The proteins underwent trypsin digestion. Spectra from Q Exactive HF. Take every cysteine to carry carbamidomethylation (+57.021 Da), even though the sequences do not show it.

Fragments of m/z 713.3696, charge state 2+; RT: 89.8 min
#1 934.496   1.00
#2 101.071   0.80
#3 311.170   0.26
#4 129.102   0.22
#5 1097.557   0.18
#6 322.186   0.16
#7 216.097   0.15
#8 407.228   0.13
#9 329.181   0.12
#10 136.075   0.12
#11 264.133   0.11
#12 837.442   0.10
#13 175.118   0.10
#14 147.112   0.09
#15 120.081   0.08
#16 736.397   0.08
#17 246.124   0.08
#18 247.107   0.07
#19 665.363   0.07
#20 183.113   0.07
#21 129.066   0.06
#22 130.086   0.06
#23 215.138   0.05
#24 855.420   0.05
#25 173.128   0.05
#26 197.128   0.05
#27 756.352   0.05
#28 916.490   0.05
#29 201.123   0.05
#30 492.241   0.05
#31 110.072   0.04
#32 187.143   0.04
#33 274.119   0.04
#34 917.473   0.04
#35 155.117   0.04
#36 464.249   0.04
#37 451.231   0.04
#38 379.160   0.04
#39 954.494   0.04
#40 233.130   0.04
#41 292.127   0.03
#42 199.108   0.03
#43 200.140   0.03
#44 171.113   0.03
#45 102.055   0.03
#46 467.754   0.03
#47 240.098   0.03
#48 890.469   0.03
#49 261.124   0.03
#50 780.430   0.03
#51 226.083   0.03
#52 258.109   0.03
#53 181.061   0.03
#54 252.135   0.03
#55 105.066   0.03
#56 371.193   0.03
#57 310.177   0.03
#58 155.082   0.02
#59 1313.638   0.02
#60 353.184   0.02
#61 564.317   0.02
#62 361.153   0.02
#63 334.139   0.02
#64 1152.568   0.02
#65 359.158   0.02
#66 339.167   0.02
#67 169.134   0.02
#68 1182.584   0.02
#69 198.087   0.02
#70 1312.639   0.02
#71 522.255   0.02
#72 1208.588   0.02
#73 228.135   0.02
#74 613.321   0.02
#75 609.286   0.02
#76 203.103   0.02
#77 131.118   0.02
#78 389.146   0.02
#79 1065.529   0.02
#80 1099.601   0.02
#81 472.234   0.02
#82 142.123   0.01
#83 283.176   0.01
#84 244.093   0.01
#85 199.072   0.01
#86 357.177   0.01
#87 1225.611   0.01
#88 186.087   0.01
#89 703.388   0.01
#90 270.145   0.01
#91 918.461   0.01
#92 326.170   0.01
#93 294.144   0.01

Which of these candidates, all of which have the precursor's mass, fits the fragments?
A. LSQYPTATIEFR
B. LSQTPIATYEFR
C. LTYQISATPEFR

A fits best. The matched b and y ions number 16 for A, 9 for B and 5 for C.

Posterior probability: 99%
Ions assigned:
175.118: y1
322.186: y2
451.231: y3
564.317: y4
665.363: y5
736.397: y6
837.442: y7
934.496: y8
467.754: y8++
1097.557: y9
1225.611: y10
613.321: y10++
1312.639: y11
201.123: b2
329.181: b3
492.241: b4
916.490: y8-H2O
917.473: y8-NH3
1208.588: y10-NH3
183.113: b2-H2O
311.170: b3-H2O
173.128: a2
464.249: a4
171.113: internal PT-CO
187.143: internal TI-CO
197.128: internal TI-H2O
198.087: internal SQ-H2O
199.108: internal PT
215.138: internal TI
216.097: internal SQ
233.130: internal YP-CO
252.135: internal PTA-H2O
261.124: internal YP
264.133: internal QY-CO
270.145: internal PTA
292.127: internal QY
361.153: internal SQY-H2O
371.193: internal PTAT
379.160: internal SQY
101.071: Imm-Q
102.055: Imm-E
120.081: Imm-F
136.075: Imm-Y
1313.638: y11 isotope